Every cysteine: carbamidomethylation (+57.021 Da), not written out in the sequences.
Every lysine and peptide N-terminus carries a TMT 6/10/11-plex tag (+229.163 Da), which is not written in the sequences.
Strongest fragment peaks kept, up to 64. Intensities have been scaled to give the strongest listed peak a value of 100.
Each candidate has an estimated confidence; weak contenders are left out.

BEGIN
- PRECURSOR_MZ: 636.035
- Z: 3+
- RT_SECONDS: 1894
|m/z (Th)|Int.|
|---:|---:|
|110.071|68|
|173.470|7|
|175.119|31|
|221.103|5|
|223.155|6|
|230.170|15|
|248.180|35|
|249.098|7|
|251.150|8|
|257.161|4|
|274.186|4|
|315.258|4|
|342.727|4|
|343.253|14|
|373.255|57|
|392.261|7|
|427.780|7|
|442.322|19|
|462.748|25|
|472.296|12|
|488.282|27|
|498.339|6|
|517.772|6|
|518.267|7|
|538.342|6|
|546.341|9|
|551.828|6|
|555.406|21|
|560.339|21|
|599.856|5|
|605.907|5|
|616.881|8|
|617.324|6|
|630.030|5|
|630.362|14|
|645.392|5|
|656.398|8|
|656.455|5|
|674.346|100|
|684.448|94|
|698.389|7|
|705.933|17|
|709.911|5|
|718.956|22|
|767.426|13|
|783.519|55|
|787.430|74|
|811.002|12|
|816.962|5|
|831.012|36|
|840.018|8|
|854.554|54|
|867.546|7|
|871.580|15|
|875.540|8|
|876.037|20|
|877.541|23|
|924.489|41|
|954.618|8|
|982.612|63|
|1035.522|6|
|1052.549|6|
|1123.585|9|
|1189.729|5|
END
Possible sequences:
  LVLEVAQHLGEN[+0.9840]VVR (secure, 99%)
Elemental formula: C82[13C]4H145N22[15N]O25
Theoretical neutral mass: 1905.0887 Da
Bond coverage: 14 of 14
Residues whose order the peaks leave open: none
Fragment annotation: y1 at 175.119, y2 at 274.186, y3 at 373.255, y4 at 488.282, y5 at 617.324, y6 at 674.346, y7 at 787.430, y8 at 924.489, y8(2+) at 462.748, y9 at 1052.549, y10 at 1123.585, b1 at 343.253, b2 at 442.322, b3 at 555.406, b4 at 684.448, b5 at 783.519, b6 at 854.554, b7 at 982.612, b8(2+) at 560.339, b9(2+) at 616.881, b10(2+) at 645.392, b11(2+) at 709.911, b12(2+) at 767.426, b13(2+) at 816.962, y2-17 at 257.161, y9-17 at 1035.522, y9-18(2+) at 517.772, y9-17(2+) at 518.267, b8-17(2+) at 551.828, a1 at 315.258, a4 at 656.455, a7 at 954.618, precursor-18(3+) at 630.030, precursor-17(3+) at 630.362, int HL-28 at 223.155, int HL at 251.150, imm H at 110.071, whole tag at 230.170

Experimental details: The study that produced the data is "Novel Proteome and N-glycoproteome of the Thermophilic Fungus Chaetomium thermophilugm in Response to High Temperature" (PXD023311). Sample organism: Thermochaetoides thermophila. Conditions of this sample: strain: CGMCC 3.17990; material: mycelium; medium: CCM medium; time: 3 days growth; temperature: 30, 50 and 55 °C mixed in one TMT set; fraction: 5. The protein sample was treated with trypsin for digestion. Instrument used: Q Exactive Plus. Fragmentation used: HCD.